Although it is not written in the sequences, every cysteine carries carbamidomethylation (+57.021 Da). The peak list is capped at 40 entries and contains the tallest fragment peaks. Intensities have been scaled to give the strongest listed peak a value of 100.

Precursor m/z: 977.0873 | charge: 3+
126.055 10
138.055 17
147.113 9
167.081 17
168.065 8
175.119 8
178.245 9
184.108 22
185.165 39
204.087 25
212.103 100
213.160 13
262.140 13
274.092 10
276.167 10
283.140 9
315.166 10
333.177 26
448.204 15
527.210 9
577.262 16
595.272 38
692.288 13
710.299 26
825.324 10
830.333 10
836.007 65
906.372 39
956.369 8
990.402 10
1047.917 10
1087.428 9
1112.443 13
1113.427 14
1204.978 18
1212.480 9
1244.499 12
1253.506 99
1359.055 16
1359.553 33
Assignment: LVPNPGQEDAD(-18.01)RDGVGDVCQDDFDADK
Probability: 40%
Lower-ranked matches: LVPNPGQEDADRD(-18.01)GVGDVCQDDFDADK, probability 25%; LVPNPGQEDADRDGVGD(-18.01)VCQDDFDADK, probability 20%
Neutral mass: 2928.240 Da
Fragment matches (best match):
y1 147.113
y2 262.140
y3 333.177
y4 448.204
y5 595.272
y6 710.299
y7 825.324
y10 1212.480
y16^2 906.372
y18^2 990.402
y19^2 1047.917
y20^2 1112.443
y22^2 1204.978
y23^2 1253.506
y25^2 1359.055
b2 213.160
y3-H2O 315.166
y5-H2O 577.262
y6-H2O 692.288
y23-H2O^2 1244.499
a2 185.165
internal PN-CO 184.108
internal PN 212.103
internal PGQ 283.140
internal PGQED 527.210
y25^2 M+1 1359.553

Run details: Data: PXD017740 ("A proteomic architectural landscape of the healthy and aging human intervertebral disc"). Organism of origin: Homo sapiens. Sample details: material: intervertebral disc; extract: 4M guanidine hydrochloride extract, tryptic peptides; fraction: high pH reversed-phase fraction 2. Cleaved with trypsin. Acquisition: HCD on Orbitrap Fusion Lumos.